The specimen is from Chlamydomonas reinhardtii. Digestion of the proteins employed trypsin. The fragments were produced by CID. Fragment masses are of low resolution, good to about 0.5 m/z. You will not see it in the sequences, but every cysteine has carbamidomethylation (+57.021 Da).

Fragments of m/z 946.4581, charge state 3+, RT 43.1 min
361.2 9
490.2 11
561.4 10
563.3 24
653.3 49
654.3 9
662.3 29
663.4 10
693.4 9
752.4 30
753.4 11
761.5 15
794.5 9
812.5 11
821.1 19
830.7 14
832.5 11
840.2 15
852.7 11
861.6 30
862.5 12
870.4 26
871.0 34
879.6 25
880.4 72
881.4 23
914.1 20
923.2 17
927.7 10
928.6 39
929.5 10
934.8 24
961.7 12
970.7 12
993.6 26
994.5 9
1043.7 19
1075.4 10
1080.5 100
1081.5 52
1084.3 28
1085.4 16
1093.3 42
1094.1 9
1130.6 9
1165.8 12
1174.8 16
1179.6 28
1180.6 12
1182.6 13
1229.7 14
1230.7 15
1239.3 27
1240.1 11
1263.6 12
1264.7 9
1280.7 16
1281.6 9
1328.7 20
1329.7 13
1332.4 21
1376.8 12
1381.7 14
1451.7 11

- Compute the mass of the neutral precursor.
  In daltons, 2836.352, from (m/z − 1.00728) × 3.

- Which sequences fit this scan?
  KSQTFTTYQDQQTTVSIQVYEGER 0.99

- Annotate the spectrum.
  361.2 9 y(3)
490.2 11 y(4)
561.4 10 n/a
563.3 24 n/a
653.3 49 y(5)
654.3 9 y(5)+i
662.3 29 n/a
663.4 10 n/a
693.4 9 b(6)
752.4 30 y(6)
753.4 11 y(6)+i
761.5 15 n/a
794.5 9 b(7)
812.5 11 n/a
821.1 19 b(14)-18^2
830.7 14 n/a
832.5 11 n/a
840.2 15 n/a
852.7 11 n/a
861.6 30 n/a
862.5 12 n/a
870.4 26 n/a
871.0 34 n/a
879.6 25 b(15)^2
880.4 72 y(7)
881.4 23 y(7)+i
914.1 20 b(16)-18^2
923.2 17 b(16)^2
927.7 10 n/a
928.6 39 n/a
929.5 10 n/a
934.8 24 n/a
961.7 12 n/a
970.7 12 b(17)-18^2
993.6 26 y(8)
994.5 9 y(8)+i
1043.7 19 b(18)^2
1075.4 10 n/a
1080.5 100 y(9)
1081.5 52 y(9)+i
1084.3 28 b(19)-18^2
1085.4 16 n/a
1093.3 42 b(19)^2
1094.1 9 n/a
1130.6 9 n/a
1165.8 12 b(20)-18^2
1174.8 16 b(20)^2
1179.6 28 y(10)
1180.6 12 y(10)+i
1182.6 13 b(10)-18
1229.7 14 n/a
1230.7 15 n/a
1239.3 27 b(21)^2
1240.1 11 n/a
1263.6 12 n/a
1264.7 9 n/a
1280.7 16 y(11)
1281.6 9 y(11)+i
1328.7 20 b(11)
1329.7 13 b(11)+i
1332.4 21 b(23)^2
1376.8 12 n/a
1381.7 14 y(12)
1451.7 11 n/a

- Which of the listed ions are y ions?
  y3, y4, y5, y6, y7, y8, y9, y10, y11 and y12.

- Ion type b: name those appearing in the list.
  b6, b7, b11, b15, b16, b18, b19, b20, b21 and b23.